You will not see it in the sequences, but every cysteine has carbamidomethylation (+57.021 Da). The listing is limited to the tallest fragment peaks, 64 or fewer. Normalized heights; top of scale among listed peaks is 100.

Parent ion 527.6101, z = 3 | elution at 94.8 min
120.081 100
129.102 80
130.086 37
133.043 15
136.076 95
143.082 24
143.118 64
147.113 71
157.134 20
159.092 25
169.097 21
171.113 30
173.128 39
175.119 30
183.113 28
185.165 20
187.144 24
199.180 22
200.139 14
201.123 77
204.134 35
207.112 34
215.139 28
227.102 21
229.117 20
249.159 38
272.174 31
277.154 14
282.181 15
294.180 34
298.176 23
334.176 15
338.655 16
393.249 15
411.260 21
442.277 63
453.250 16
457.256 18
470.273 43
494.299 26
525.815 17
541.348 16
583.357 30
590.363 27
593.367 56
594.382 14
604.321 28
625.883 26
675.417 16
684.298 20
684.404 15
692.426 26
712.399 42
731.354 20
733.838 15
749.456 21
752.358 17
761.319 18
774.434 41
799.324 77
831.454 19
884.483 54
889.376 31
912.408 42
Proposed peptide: DPDRGYGAGVVTVFK
Estimated confidence: 99%
Other possibilities: none
Modifications: none
Error: +5.7 ppm
Intensity explained: 30%
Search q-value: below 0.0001
From protein: ADP-ribosylhydrolase ARH3 (ADPRS, Q9NX46)
Residues: 111-125
Protein's organism: Homo sapiens
Measured neutral mass: 1579.808 Da
Order not fixed by the main ion series: D1-G7
Ions assigned: {"y1 +K": 147.113, "y2 +F": 294.180, "y3 +V": 393.249, "y4 +T": 494.299, "y5 +V": 593.367, "y6 +V": 692.426, "y7 +G": 749.456, "b7": 761.319, "b9 +AG": 889.376, "y1-H2O": 129.102, "y1-NH3": 130.086, "y2-NH3": 277.154, "imm(F)": 120.081, "imm(Y)": 136.076}

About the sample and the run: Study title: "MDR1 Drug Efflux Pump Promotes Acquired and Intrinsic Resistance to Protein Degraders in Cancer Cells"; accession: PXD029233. The sample was taken from Homo sapiens. Experimental condition: strain: SUM159; material: cancer cells; resistance: MZ1-resistant; extract: total proteome. Digestion of the proteins employed trypsin. Fragmentation used: HCD.